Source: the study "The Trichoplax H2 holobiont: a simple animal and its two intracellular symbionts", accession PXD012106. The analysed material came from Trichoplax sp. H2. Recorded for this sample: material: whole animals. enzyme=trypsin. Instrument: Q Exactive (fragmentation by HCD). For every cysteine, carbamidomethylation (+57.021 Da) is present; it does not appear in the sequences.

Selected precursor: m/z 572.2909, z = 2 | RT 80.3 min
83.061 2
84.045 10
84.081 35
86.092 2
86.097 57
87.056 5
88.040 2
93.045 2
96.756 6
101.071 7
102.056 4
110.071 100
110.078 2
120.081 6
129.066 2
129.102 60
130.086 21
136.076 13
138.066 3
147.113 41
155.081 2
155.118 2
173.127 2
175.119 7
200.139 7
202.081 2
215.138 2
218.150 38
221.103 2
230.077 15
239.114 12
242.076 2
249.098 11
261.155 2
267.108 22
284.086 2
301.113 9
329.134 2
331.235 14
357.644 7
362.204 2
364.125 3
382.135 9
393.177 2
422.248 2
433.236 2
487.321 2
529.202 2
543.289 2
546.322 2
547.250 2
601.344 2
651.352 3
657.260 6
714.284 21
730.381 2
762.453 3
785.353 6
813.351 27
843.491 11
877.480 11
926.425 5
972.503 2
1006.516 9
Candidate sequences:
* HEDFQGVIAK - very high
Modifications: none
Matched intensity: 82%
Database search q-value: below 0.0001
From protein: SH3 domain-containing protein (TRIADDRAFT_59818, B3S6I6)
Ion assignments: {"84.045": "immonium E-H2O", "84.081": "immonium K-NH3", "86.097": "immonium L/I", "88.040": "immonium D", "101.071": "immonium Q", "102.056": "immonium E", "110.071": "immonium H", "120.081": "immonium F", "129.102": "y1-H2O", "130.086": "y1-NH3", "147.113": "y1", "200.139": "y2-H2O", "218.150": "y2", "239.114": "a2", "249.098": "b2-H2O", "267.108": "b2", "329.134": "b5^2+", "331.235": "y3", "357.644": "b6^2+", "364.125": "b3-H2O", "382.135": "b3", "487.321": "y5", "529.202": "b4", "657.260": "b5", "714.284": "b6", "762.453": "y7", "785.353": "a7", "813.351": "b7", "877.480": "y8", "926.425": "b8", "1006.516": "y9"}